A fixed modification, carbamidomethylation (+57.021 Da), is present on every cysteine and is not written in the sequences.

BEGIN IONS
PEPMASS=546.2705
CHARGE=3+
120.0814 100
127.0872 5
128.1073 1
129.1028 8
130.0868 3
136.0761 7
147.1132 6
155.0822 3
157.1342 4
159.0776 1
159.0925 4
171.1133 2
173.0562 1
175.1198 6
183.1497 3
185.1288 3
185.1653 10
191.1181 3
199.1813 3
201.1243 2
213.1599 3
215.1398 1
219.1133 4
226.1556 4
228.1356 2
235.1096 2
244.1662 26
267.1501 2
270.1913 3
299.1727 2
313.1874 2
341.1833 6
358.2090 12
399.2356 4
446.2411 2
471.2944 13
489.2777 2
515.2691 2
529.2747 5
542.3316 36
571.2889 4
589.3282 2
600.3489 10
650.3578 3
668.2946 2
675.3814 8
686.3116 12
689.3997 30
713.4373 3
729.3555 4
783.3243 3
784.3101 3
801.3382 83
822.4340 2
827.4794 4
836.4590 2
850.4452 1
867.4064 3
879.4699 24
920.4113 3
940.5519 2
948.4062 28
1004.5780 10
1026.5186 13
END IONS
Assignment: RLEN(+0.98)GDDFFAINPK, probability 95%
PTMs: deamidation on N4 | Chemical formula: C73H109N19O24 | Theoretical neutral mass: 1635.7893 Da | Mass error: +0.2 ppm | Share of listed intensity explained: 73% | Backbone bonds with an ion: 11 of 13 | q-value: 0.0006 | Order taken from the database: R1-L2, N4-G5
Fragment annotation: y1 147.1132; y2 244.1662; y3 358.2090; y4 471.2944; y5 542.3316; y6 689.3997; b2 270.1913; b3 399.2356; b5 571.2889; b6 686.3116; b7 801.3382; b8 948.4062; y1-H2O 129.1028; y1-NH3 130.0868; y2-H2O 226.1556; y3-NH3 341.1833; b2-NH3 2+ 127.0872; b3-H2O 2+ 191.1181; b6-H2O 668.2946; b7-H2O 783.3243; b7-NH3 784.3101; a8 920.4113; internal AI-CO 157.1342; internal N(+0.98)G 173.0562; internal AI 185.1288; internal FA 219.1133; internal IN 228.1356; internal AIN 299.1727; internal FAIN 446.2411; immonium F 120.0814

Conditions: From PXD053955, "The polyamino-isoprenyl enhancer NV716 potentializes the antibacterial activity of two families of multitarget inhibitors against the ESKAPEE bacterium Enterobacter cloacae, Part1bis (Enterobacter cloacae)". The sample was prepared from Enterobacter cloacae. The sample: strain: ATCC 23355; material: cell lysate; extract: streptavidin enrichment of click-labelled proteins. The digestion used trypsin. MS instrument: Q Exactive Plus. Fragment peaks have been charge-reduced to 1+ wherever their charge could be determined.